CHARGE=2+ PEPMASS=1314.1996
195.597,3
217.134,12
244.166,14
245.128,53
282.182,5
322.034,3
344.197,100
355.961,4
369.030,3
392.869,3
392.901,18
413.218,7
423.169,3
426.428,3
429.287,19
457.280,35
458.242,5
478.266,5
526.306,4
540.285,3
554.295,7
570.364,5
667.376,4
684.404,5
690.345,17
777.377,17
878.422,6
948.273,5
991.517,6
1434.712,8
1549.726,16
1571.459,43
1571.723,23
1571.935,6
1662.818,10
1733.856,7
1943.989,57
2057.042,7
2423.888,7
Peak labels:
  244.166 y2 +PK
  478.266 y4 +SF
  690.345 y6 +PD
  777.377 y7 +S
  878.422 y8 +T
  991.517 y9 +L
  1434.712 y13
  1549.726 y14 +D
  1662.818 y15 +I
  1733.856 y16 +A
  1943.989 y18 +PL
  245.128 b2 +PF
  344.197 b3 +V
  457.280 b4 +I
  570.364 b5 +I
  684.404 b6 +N
  667.376 b6-NH3
  217.134 a2
  429.287 a4
  282.182 internal PLA
ID: PFVIINPLAIDSNELLTSPDSFPK
Estimated probability: 0.99
PTMs: none | Elemental formula: C122H191N27O37 | Theoretical neutral mass: 2626.3894 Da | Mass error: -1.8 ppm | Matched intensity: 72% | Backbone bonds with an ion: 15 of 23 | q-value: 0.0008 | Measured neutral mass: 2626.385 Da | Residues whose order the peaks leave open: P1-F2, P7-L8, S12-L15, P19-D20, S21-F22, P23-K24

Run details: Sampled organism(s): Schistosoma mansoni. Peptides were produced with trypsin as the protease.